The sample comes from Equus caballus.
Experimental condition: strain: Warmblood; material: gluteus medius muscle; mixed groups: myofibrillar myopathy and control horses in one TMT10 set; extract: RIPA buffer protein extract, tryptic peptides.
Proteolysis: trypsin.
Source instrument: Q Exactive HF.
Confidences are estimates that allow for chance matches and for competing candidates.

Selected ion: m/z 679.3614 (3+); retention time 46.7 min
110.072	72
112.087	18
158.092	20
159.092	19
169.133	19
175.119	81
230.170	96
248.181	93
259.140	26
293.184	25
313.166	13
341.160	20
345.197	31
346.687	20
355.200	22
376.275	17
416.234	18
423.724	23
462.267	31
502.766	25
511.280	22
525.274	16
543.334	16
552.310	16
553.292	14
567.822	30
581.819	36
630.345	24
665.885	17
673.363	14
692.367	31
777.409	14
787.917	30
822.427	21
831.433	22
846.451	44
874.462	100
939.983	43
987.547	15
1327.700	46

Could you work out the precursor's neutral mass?
Taking the proton mass 1.00728 off the m/z and then multiplying by 3 gives 2035.062 Da.

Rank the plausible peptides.
[+229.1629]-DAHRPGWLPVSESVTR [firm]

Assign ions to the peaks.
175.12 is y1+ | 462.27 is y4+ | 777.41 is y7+ | 874.46 is y8+ | 987.55 is y9+ | 1327.70 is y12+ | 846.45 is y15++ | 345.20 is b1+ | 416.23 is b2+ | 553.29 is b3+ | 355.20 is b4++ | 525.27 is b7++ | 581.82 is b8++ | 630.35 is b9++ | 787.92 is b12++ | 831.43 is b13++ | 158.09 is y1-NH3+ | 259.14 is y2-NH3+ | 692.37 is b4-NH3+ | 346.69 is b4-NH3++ | 423.72 is b6-NH3++ | 822.43 is b13-H2O++ | 673.36 is parent-H2O+++ | 341.16 is internal PGW | 110.07 is H immonium | 112.09 is R-NH3 immonium | 159.09 is W immonium | 230.17 is tag ion

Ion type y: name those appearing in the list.
y1, y4, y7, y8, y9, y12 and y15.

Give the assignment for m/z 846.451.
The ion y15++ accounts for m/z 846.451: the last 15 residues (AHRPGWLPVSESVTR), charge 2+.

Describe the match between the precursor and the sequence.
That is an error of -8.8 ppm, since the calculated m/z is 679.3673.